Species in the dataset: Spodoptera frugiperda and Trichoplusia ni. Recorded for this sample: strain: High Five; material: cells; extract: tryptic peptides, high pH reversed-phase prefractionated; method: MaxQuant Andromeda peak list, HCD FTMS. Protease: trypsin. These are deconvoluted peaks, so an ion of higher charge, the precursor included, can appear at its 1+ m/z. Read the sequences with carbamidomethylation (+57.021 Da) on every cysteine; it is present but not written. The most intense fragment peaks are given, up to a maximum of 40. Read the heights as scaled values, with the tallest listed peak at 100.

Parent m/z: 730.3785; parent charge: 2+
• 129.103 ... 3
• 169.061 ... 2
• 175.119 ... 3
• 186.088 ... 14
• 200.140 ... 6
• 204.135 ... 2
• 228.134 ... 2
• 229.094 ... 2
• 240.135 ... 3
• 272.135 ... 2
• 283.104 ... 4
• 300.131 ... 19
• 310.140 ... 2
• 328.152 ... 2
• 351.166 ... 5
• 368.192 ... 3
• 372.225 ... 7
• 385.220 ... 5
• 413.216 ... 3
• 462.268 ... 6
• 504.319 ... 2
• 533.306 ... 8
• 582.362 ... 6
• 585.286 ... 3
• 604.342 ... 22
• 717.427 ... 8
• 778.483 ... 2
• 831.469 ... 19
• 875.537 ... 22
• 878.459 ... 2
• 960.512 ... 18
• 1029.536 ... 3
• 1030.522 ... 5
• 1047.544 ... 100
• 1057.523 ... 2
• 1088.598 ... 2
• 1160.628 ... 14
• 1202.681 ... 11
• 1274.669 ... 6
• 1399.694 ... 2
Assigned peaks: {"1047.544": "y10", "604.342": "y6", "300.131": "b3", "831.469": "y8", "960.512": "y9", "1160.628": "y11", "186.088": "b2", "533.306": "y5", "717.427": "y7", "1274.669": "y12", "462.268": "y4", "200.140": "internal NI-28", "1030.522": "y10-17", "385.220": "a4", "283.104": "b3-17", "1029.536": "y10-18", "175.119": "y1", "413.216": "b4", "229.094": "internal NN", "272.135": "a3", "169.061": "b2-17", "228.134": "internal NI"}
Candidates, best first:
#1 ANNISENIAASTVR (prob. 99%)
Modifications: none; Molecular formula: C59H102N20O23; Calculated monoisotopic mass: 1458.7427 Da; Matched intensity: 77%; Backbone bonds with an ion: 10 of 13; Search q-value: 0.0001; Protein: Bromodomain-containing protein 3-like isoform X1 (LOC113492571, A0A7E5VCA0); Protein positions: 576-589; Protein's organism: Trichoplusia ni; Order not shown by the fragments: A1-N2, S11-V13